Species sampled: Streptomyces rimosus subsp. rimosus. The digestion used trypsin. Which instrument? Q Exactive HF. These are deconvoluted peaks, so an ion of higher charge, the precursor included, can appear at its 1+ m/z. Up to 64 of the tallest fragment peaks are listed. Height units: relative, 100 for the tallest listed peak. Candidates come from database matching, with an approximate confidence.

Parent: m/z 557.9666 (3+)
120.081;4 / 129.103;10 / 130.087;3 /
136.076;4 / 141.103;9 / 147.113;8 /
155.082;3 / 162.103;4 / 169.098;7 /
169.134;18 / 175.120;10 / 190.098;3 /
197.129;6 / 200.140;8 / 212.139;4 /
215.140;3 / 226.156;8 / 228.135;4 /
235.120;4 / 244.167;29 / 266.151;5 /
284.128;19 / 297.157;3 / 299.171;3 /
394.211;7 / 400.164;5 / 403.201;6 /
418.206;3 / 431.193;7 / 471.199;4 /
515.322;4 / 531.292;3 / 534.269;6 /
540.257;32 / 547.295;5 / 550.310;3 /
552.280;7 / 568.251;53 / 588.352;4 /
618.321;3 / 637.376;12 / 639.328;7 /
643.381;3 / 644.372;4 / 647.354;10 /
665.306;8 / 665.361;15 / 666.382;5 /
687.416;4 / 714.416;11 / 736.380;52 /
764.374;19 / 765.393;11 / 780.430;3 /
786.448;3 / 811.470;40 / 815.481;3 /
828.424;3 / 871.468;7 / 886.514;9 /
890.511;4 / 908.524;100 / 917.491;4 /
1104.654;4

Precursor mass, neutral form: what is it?
Mass (neutral) 1670.878 Da, computed as (m/z − 1.00728) × 3.

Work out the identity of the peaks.
y9 908.524
b5 568.251
a7 736.380
y8 811.470
a5 540.257
y2 244.167
b7 764.374
b3 284.128
internal PV-CO 169.134
y7 714.416
y1-H2O 129.103
a2 141.103
b6 665.306
y2-H2O 226.156
y1 147.113
b4 431.193
internal PPAQGT 552.280
b2 169.098
internal PPAQ 394.211
a4 403.201
internal PV 197.129
internal PPA 266.151
internal DFH 400.164
internal ADFH 471.199
Imm-F 120.081
y11 1104.654
internal HP 235.120
y5 515.322
y9-H2O 890.511
internal PAQ 297.157
y1-NH3 130.087
y6 643.381
internal TL 215.140

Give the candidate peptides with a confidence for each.
PADFHPVPPAQGTLPK
Probability: 99%

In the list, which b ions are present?
b2, b3, b4, b5, b6 and b7.

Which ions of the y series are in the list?
y1, y2, y5, y6, y7, y8, y9 and y11.

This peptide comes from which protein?
phospholipase C (plcN1, A0ABY3YUT3), residues 480 to 495.

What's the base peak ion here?
The peak at m/z 908.524 comes from y9, that is, the last 9 residues (PPAQGTLPK), charge 1+.